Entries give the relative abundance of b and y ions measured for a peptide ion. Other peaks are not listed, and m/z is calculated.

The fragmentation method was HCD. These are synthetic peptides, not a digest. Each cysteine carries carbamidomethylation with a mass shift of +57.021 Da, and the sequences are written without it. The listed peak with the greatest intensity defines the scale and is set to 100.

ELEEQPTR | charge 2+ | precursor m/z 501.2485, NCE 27
175.119	7	y1
243.134	13	b2
276.167	4	y2
315.664	2	y5^2
372.177	3	b3
373.219	100	y3
380.185	2	y6^2
436.727	3	y7^2
501.278	32	y4
630.321	35	y5
759.363	46	y6
872.447	1	y7

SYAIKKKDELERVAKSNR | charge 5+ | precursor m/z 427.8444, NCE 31
175.119	16	y1
251.103	16	b2
289.162	4	y2
322.140	4	b3
358.212	2	y9^3
376.194	14	y3
401.226	4	y10^3
415.751	8	y7^2
439.569	4	y11^3
467.771	18	b8^2
480.273	12	y8^2
482.267	10	y12^3
504.289	8	y4
524.965	35	y13^3
536.815	24	y9^2
567.664	100	y14^3
575.326	4	y5
601.336	25	y10^2
605.358	24	y15^3
629.037	14	y16^3
658.849	27	y11^2
674.394	2	y6
722.897	33	y12^2
786.944	22	y13^2
850.992	2	y14^2

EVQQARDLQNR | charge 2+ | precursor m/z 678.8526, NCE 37
175.119	73	y1
229.118	14	b2
289.162	20	y2
357.177	17	b3
417.220	18	y3
436.738	9	y7^2
485.235	6	b4
500.768	5	y8^2
530.305	100	y4
534.775	4	b9^2
556.273	12	b5
564.797	7	y9^2
614.331	47	y10^2
645.331	41	y5
712.374	17	b6
827.401	79	b7
940.485	23	b8
1068.543	32	b9
1182.586	30	b10

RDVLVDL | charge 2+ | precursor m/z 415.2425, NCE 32
132.102	59	y1
247.129	40	y2
272.135	13	b2
371.204	28	b3
484.288	100	b4
583.356	48	b5
698.383	74	b6

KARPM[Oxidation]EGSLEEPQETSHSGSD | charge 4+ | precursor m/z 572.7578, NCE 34
134.045	27	y1
200.139	1	b2
221.077	20	y2
278.098	2	y3
345.638	2	y7^2
356.240	5	b3
365.130	4	y4
365.189	2	b6^2
393.700	3	b7^2
437.216	32	b8^2
474.189	2	y9^2
493.758	57	b9^2
502.189	18	y5
522.715	60	y10^2
558.279	83	b10^2
589.221	15	y6
622.801	100	b11^2
671.327	8	b12^2
690.269	29	y7
729.371	3	b6
735.356	5	b13^2
786.393	3	b7
819.312	34	y8
873.425	8	b8
947.370	4	y9
986.509	5	b9
1044.423	7	y10
1115.551	5	b10
1244.594	2	b11

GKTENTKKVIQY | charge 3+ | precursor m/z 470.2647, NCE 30
182.081	100	y1
186.124	58	b2
287.171	8	b3
310.140	12	y2
416.214	6	b4
444.251	12	b8^2
493.785	15	b9^2
497.290	9	y8^2
550.327	38	b10^2
612.335	84	y10^2
614.356	39	b11^2
631.305	9	b6
650.387	8	y5
759.400	7	b7

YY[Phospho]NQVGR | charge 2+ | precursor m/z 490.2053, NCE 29
175.119	9	y1
232.140	49	y2
331.209	28	y3
407.100	42	b2
459.267	19	y4
521.143	11	b3
573.310	100	y5
649.202	14	b4
748.270	3	b5
816.340	69	y6

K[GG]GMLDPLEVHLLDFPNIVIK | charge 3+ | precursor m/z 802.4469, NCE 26
147.113	16	y1
260.197	14	y2
300.167	15	b2
431.207	25	b3
544.291	20	b4
617.816	58	b10^2
654.887	35	y11^2
659.318	53	b5
674.358	46	b11^2
683.445	19	y6
704.422	24	y12^2
730.900	23	b12^2
788.414	28	b13^2
830.513	33	y7
861.948	19	b14^2
874.011	100	y15^2
931.525	54	y16^2
945.540	37	y8
967.496	45	b16^2
988.067	51	y17^2
1024.038	19	b17^2
1053.587	28	y18^2
1058.625	60	y9
1073.572	24	b18^2
1082.098	36	y19^2
1097.566	26	b9
1171.708	32	y10
1308.767	15	y11

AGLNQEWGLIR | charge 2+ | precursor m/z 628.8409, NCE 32
129.066	3	b2
175.119	27	y1
242.150	15	b3
288.203	20	y2
322.698	1	y5^2
356.193	17	b4
401.287	9	y3
451.248	1	y7^2
458.309	68	y4
484.251	5	b5
508.270	3	y8^2
564.812	1	y9^2
613.294	3	b6
644.388	100	y5
773.430	79	y6
901.489	50	y7
1015.532	48	y8
1128.616	2	y9
1185.637	1	y10

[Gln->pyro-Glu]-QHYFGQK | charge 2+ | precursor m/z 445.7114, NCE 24
147.113	19	y1
240.134	4	y4^2
249.098	100	b2
275.171	3	y2
332.193	40	y3
390.195	4	y6^2
412.162	58	b3
479.261	57	y4
559.230	18	b4
616.251	12	b5
642.325	57	y5
744.310	9	b6

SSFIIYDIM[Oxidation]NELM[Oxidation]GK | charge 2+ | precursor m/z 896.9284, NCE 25
147.113	2	y1
204.134	20	y2
322.140	44	b3
351.170	16	y3
435.224	75	b4
464.254	11	y4
548.308	36	b5
593.296	5	y5
623.278	6	y10^2
679.820	9	y11^2
707.339	11	y6
711.371	8	b6
736.362	5	y12^2
809.896	5	y13^2
826.398	7	b7
854.375	22	y7
939.482	5	b8
967.459	18	y8
1082.486	50	y9
1086.518	3	b9
1245.549	100	y10
1329.603	4	b11
1358.633	39	y11
1471.717	4	y12

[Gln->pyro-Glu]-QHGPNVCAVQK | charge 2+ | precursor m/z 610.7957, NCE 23
147.113	48	y1
249.098	100	b2
275.171	69	y2
306.120	53	b3
374.240	24	y3
445.277	26	y4
486.750	29	y9^2
517.215	26	b5
605.308	83	y5
616.284	70	b6
704.376	27	y6
776.314	16	b7
847.352	43	b8
915.472	53	y8
946.420	77	b9
972.493	97	y9
1074.479	48	b10